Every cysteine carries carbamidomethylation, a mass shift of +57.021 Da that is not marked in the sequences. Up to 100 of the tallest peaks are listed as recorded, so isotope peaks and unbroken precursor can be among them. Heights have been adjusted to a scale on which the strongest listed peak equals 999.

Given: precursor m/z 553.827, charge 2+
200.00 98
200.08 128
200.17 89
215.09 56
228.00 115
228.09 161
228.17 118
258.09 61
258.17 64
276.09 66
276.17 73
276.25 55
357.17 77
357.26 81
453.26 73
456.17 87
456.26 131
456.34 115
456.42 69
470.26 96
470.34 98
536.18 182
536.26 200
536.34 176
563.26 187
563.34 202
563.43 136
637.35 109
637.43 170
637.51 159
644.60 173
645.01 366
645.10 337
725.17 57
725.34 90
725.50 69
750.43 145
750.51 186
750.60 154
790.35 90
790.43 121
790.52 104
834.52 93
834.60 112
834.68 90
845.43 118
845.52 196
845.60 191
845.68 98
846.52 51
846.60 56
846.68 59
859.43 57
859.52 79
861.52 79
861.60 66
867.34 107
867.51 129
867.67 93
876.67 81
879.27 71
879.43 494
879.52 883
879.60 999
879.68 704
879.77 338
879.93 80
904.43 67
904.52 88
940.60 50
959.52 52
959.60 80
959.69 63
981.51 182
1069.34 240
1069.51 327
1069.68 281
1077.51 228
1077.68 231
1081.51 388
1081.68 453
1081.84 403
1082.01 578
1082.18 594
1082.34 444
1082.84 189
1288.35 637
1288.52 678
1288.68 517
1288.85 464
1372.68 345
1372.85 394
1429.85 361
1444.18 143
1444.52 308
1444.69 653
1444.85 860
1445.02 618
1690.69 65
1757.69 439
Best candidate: NIELYILTK
Confidence: 45%
Precursor neutral mass: 1105.639 Da
Marked peaks: 200.08 is a2, 228.09 is b2, 357.26 is b3, 453.26 is b4-NH3, 456.34 is y4-H2O, 470.34 is b4, 637.43 is y5, 750.51 is y6, 859.52 is b7, 861.52 is y7-H2O, 879.60 is y7

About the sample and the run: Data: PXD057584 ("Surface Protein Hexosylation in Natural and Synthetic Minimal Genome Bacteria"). The study's record names Mycoplasmoides genitalium G37 and Mycoplasma mycoides subsp. capri str. GM12. Experimental condition: strain: JCVI-Syn3A; material: membrane-enriched cell fraction; genotype: synthetic minimal genome; medium: SP4 medium with 3 mg/mL maltose; time: stationary phase; extract: trypsin/Lys-C digest, C18 cleanup. The peptides result from digestion with trypsin. The peptides were measured on LTQ Orbitrap Velos Pro. Low-resolution MS/MS; allow 0.5 m/z on fragment masses.